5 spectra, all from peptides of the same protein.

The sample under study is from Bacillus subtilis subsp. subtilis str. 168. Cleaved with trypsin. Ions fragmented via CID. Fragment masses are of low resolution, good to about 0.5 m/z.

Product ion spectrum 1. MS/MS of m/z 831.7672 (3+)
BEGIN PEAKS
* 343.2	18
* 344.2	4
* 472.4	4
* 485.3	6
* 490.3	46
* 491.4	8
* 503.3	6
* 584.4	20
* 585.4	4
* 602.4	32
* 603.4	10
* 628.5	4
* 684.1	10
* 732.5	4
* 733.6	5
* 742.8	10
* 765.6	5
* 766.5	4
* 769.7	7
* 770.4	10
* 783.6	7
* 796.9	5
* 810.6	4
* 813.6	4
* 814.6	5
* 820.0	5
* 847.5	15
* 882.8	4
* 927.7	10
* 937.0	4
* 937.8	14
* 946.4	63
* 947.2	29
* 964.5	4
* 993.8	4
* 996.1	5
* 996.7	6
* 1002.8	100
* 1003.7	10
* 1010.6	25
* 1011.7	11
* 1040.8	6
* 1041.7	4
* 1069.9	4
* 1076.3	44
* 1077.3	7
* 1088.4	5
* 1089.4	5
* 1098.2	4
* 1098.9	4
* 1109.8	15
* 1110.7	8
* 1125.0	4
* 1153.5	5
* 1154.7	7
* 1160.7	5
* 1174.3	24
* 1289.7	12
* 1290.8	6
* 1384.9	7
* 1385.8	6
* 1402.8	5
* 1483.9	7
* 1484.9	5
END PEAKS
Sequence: GIGAGFVPDILNTEVYDEIFPVK
Confidence: near certain
Fragment annotation: [(1002.8, "b19^2+"), (946.4, "y16^2+ or b18^2+"), (490.3, "y4"), (1076.3, "b20^2+"), (602.4, "b7"), (1010.6, "y8"), (1174.3, "b22^2+"), (584.4, "b7-H2O"), (343.2, "y3"), (1109.8, "y9"), (847.5, "y7"), (1011.7, "y8 iso1"), (927.7, "b10"), (684.1, "b14-H2O^2+"), (603.4, "y5"), (742.8, "b15^2+"), (491.4, "y4 iso1"), (1110.7, "y9 iso1"), (1154.7, "b12"), (1384.9, "b14"), (1483.9, "b15"), (1040.8, "b11"), (485.3, "b6-H2O"), (1385.8, "b14 iso1"), (503.3, "b6"), (1484.9, "b15 iso1"), (996.1, "y17^2+"), (732.5, "y6"), (1098.2, "y19^2+"), (472.4, "y4-H2O"), (628.5, "b13^2+"), (1041.7, "b11 iso1")]

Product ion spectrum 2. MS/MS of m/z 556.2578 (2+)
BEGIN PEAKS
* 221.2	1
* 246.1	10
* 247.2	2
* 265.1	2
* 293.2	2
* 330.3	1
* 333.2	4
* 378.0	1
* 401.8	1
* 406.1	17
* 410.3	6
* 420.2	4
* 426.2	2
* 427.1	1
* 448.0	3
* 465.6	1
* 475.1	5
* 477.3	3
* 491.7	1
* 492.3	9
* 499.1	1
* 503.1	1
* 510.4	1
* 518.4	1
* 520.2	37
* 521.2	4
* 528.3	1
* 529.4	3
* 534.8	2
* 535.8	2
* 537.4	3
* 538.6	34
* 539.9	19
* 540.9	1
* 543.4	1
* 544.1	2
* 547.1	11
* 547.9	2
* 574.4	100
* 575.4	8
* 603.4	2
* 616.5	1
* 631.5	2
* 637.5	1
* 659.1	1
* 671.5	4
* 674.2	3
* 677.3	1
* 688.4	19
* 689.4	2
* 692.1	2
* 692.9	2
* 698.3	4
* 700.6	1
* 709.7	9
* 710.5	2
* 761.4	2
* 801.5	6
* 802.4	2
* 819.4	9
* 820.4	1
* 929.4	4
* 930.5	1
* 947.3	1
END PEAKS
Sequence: EYMNPGSSVK
Confidence: near certain
Fragment annotation: [(574.4, "y6"), (520.2, "b4-H2O"), (688.4, "y7"), (406.1, "b3-H2O"), (547.1, "prec-H2O^2+"), (246.1, "y2"), (819.4, "y8"), (575.4, "y6 iso1"), (801.5, "y8-H2O"), (410.3, "y8^2+"), (671.5, "y7-NH3"), (333.2, "y3"), (420.2, "y4"), (477.3, "y5"), (674.2, "b6-H2O"), (689.4, "y7 iso1"), (761.4, "b7-H2O"), (265.1, "a2"), (293.2, "b2"), (820.4, "y8 iso1")]

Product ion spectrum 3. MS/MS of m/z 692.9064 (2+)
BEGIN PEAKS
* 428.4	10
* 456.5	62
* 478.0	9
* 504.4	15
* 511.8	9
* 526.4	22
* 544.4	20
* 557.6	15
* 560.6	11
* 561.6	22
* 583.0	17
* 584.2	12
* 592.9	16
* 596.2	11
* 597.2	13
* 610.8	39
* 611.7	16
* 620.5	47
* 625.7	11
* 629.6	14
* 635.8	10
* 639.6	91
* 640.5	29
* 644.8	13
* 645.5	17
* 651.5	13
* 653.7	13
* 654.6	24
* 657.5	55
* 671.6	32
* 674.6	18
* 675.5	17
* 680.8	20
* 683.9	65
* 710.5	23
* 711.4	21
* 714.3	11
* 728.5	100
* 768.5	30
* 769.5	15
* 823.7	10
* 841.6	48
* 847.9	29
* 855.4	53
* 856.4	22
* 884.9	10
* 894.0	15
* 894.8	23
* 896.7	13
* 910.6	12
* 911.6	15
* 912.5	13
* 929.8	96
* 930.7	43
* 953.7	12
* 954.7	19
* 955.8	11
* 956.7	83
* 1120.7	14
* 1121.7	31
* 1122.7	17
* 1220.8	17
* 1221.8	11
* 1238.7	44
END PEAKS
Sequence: SITELIGNTPIVK
Confidence: near certain
Fragment annotation: [(728.5, "y7"), (683.9, "prec-H2O^2+"), (456.5, "y4"), (657.5, "b6"), (841.6, "y8"), (1238.7, "b12"), (671.6, "y6"), (1121.7, "b11-H2O"), (710.5, "y7-H2O"), (526.4, "b5-H2O"), (544.4, "b5"), (954.7, "y9"), (1220.8, "b12-H2O"), (911.6, "b9-H2O"), (557.6, "y5"), (955.8, "y9 iso1"), (478.0, "y9^2+")]

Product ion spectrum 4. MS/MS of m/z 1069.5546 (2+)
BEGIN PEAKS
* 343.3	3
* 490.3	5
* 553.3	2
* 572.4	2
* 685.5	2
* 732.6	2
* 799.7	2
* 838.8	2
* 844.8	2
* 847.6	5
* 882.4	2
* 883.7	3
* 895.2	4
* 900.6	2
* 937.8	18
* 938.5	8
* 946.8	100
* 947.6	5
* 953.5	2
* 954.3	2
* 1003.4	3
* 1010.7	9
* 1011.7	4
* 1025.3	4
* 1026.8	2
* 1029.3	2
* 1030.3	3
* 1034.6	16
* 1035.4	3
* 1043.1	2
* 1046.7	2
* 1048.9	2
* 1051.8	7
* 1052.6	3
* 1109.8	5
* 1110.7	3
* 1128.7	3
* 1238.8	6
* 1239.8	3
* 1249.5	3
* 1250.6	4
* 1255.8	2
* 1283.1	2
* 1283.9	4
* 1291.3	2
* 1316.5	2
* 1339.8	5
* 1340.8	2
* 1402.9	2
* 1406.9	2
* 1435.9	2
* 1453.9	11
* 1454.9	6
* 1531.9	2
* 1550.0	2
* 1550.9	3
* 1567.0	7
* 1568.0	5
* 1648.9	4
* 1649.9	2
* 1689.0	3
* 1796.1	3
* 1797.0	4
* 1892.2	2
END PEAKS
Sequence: FVPDILNTEVYDEIFPVK
Confidence: near certain
Fragment annotation: [(946.8, "y16^2+"), (937.8, "y16-H2O^2+"), (1453.9, "y12"), (1010.7, "y8"), (1567.0, "y13"), (1238.8, "y10"), (1454.9, "y12 iso1"), (490.3, "y4"), (1109.8, "y9"), (1568.0, "y13 iso1"), (1339.8, "y11"), (847.6, "y7"), (1648.9, "b14"), (1797.0, "b15 iso1"), (1239.8, "y10 iso1"), (1796.1, "b15"), (1128.7, "b10"), (343.3, "y3"), (1550.9, "y13-NH3 iso1"), (883.7, "b8-NH3"), (685.5, "b6"), (1550.0, "y13-NH3"), (1406.9, "b12"), (1340.8, "y11 iso1"), (732.6, "y6"), (1435.9, "y12-H2O"), (799.7, "b7"), (1649.9, "b14 iso1"), (900.6, "b8"), (572.4, "b5")]

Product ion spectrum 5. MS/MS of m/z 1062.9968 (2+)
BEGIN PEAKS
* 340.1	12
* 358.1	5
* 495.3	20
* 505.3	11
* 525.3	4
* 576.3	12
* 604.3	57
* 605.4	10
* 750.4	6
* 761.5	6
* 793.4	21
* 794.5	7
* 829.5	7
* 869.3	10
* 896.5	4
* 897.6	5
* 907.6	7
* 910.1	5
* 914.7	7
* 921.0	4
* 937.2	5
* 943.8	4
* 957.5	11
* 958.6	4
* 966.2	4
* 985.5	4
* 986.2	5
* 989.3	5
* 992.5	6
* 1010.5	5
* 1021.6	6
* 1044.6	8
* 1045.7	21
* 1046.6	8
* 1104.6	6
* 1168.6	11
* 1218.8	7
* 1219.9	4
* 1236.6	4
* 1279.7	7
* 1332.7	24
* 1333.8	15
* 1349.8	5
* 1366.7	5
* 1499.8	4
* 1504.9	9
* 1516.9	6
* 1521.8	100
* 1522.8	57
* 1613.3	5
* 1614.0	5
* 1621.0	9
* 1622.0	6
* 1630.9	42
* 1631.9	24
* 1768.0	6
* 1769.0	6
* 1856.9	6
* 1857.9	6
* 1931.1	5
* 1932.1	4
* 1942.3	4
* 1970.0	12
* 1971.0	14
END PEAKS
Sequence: HGYFVPQQFNNPSNPEIH
Confidence: near certain
Fragment annotation: [(1521.8, "y13"), (1522.8, "y13 iso1"), (604.3, "b5"), (1630.9, "b14"), (1631.9, "b14 iso1"), (1332.7, "b11"), (793.4, "y7"), (495.3, "y4"), (1333.8, "b11 iso1"), (1971.0, "b17 iso1"), (1970.0, "b17"), (340.1, "b3-H2O"), (1168.6, "y10"), (957.5, "b8"), (505.3, "b4"), (605.4, "b5 iso1"), (1621.0, "y14"), (1279.7, "y11-NH3"), (829.5, "b7"), (794.5, "y7 iso1"), (907.6, "y8"), (1104.6, "b9"), (1516.9, "b13"), (761.5, "y13^2+"), (1021.6, "y9"), (1856.9, "b16"), (1622.0, "y14 iso1"), (1857.9, "b16 iso1"), (358.1, "b3"), (958.6, "b8 iso1"), (966.2, "y16^2+"), (1499.8, "b13-NH3")]

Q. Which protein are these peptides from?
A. Cysteine synthase (cysK, P37887).

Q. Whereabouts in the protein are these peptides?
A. SITELIGNTPIVK (7-19), EYMNPGSSVK (36-45), HGYFVPQQFNNPSNPEIH (137-154), GIGAGFVPDILNTEVYDEIFPVK (223-245), FVPDILNTEVYDEIFPVK (228-245).

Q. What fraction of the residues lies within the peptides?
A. 64 out of 308 residues (21%).